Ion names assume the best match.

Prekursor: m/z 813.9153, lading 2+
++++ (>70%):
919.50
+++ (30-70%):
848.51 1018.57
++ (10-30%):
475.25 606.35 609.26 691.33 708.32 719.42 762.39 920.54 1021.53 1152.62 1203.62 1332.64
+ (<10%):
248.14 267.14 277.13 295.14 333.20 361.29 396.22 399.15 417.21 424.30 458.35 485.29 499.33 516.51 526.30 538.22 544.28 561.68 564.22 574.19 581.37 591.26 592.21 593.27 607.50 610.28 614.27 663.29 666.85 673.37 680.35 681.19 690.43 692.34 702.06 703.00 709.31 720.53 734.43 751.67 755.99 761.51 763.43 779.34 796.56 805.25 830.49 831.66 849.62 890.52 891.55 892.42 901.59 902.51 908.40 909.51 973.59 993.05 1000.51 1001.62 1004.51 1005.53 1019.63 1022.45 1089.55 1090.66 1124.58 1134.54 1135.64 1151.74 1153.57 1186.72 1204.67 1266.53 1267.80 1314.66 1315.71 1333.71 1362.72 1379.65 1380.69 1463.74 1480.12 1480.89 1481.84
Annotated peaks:
361.29,y3 +LTK
475.25,y4 +N
606.35,y5 +M
719.42,y6 +L
848.51,y7 +E
919.50,y8 +A
1018.57,y9 +V
1089.55,y10 +A
1203.62,y11 +N
1332.64,y12 +E
666.85,y12++
295.14,b2 +FF
424.30,b3 +E
609.26,b5 +NA
708.32,b6 +V
779.34,b7 +A
908.40,b8 +E
1021.53,b9 +L
1152.62,b10 +M
1266.53,b11 +N
1379.65,b12 +L
901.59,y8-H2O
902.51,y8-NH3
1001.62,y9-NH3
1315.71,y12-NH3
592.21,b5-NH3
690.43,b6-H2O
691.33,b6-NH3
762.39,b7-NH3
1004.51,b9-NH3
1135.64,b10-NH3
267.14,a2
581.37,a5
680.35,a6
593.27,b5-NH3 isotope
607.50,y5 isotope
610.28,b5 isotope
692.34,b6-NH3 isotope
709.31,b6 isotope
720.53,y6 isotope
763.43,b7-NH3 isotope
849.62,y7 isotope
909.51,b8 isotope
920.54,y8 isotope
1005.53,b9-NH3 isotope
1019.63,y9 isotope
1022.45,b9 isotope
1090.66,y10 isotope
1153.57,b10 isotope
1204.67,y11 isotope
1333.71,y12 isotope
1380.69,b12 isotope
Putative peptide: FFENAVAELMNLTK
Reliability: almost certain
Molecular formula: C74H115N17O22S
Calculated mass: 1625.8123 Da
Bonds covered: 11 of 13
From protein: M18 family aminopeptidase (SAMN02745229_02352, A0A1M5ZKM1)
Protein positions: 335-348
Protein's organism: Butyrivibrio fibrisolvens
Measured neutral mass: 1625.816 Da
Residues the ladder does not order: T13-K14

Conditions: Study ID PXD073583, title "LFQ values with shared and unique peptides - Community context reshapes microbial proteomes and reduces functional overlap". Digestion of the proteins employed trypsin. Tandem mass spectra were obtained by CID. Fragment tolerance: 0.5 m/z.